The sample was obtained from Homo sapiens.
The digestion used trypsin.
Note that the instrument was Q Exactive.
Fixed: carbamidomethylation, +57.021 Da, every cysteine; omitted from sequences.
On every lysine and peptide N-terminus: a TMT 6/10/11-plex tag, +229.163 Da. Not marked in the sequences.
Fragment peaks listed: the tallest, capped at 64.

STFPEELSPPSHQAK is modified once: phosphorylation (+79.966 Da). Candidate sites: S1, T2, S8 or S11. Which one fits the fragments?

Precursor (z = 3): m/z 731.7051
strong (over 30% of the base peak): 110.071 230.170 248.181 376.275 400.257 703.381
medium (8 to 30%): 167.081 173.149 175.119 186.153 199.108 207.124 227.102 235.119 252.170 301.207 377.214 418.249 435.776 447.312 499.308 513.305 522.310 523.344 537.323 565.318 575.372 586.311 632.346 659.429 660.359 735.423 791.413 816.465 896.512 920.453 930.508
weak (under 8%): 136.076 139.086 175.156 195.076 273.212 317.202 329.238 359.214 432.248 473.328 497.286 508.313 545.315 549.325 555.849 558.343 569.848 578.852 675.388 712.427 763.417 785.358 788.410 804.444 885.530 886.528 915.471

The site turns out to be S8: STFPEELS[+79.9663]PPSHQAK. What is seen for y7^2+ at 497.286 and y6 at 896.512 fits S8 and does not fit S11. Ion(s) b3 at 565.318, b5 at 791.413 and b6 at 920.453: match for S8, no match for T2. Putting the modification on S8 matches b3 at 565.318, b5 at 791.413 and b6 at 920.453; putting it on S1 does not.

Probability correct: 0.99
Ion assignments: whole tag (230.170), immonium H (110.071), y1 (376.275), b3 (565.318), y2 (447.312), y3 (575.372), b5 (791.413), y6 (896.512), b6 (920.453), b2 (418.249), a3 (537.323), y7^2+ (497.286), y4 (712.427), y3-NH3 (558.343), b1 (317.202), a5 (763.417)